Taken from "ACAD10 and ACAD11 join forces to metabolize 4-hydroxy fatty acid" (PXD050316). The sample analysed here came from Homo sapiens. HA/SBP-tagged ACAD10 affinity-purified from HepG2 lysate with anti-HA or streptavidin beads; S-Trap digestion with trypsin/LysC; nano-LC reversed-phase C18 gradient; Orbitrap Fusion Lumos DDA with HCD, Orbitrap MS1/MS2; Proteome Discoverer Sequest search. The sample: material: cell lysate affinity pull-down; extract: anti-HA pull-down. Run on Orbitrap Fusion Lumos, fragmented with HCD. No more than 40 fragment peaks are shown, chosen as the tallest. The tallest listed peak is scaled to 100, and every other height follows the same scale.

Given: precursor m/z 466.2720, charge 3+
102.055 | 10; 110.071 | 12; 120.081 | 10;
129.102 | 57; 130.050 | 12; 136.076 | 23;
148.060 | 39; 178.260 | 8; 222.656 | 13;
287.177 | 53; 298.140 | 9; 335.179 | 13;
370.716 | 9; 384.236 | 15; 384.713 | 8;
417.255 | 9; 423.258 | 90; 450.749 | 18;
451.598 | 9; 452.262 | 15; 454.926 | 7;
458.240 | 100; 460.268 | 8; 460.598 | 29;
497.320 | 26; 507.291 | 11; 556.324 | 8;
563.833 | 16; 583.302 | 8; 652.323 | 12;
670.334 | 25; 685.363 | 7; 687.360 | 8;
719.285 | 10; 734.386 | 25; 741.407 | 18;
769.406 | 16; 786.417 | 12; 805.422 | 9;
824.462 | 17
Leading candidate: NRLIPTELRRE
Probability correct: 0.99
PTMs: none | Theoretical neutral mass: 1395.7946 Da | Precursor error: -0.3 ppm | Matched intensity: 34% | Cleavages seen: 5 of 10 | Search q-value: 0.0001 | From protein: U3 small nucleolar ribonucleoprotein protein IMP4 (IMP4, Q96G21) | Location: 39-49 | Protein's organism: Homo sapiens | Neutral mass: 1395.794 Da | Order not shown by the fragments: N1-R2, P5-E7, L8-R10
Assigned peaks: {"102.06": "immonium E", "130.05": "y1-H2O+", "148.06": "y1+", "287.18": "y4++", "384.24": "b3+", "450.75": "y7++", "460.60": "parent-NH3+++", "497.32": "b4+", "507.29": "y8++", "556.32": "y4-NH3+", "563.83": "y9++", "685.36": "y5-NH3+", "786.42": "y6-NH3+", "824.46": "b7+"}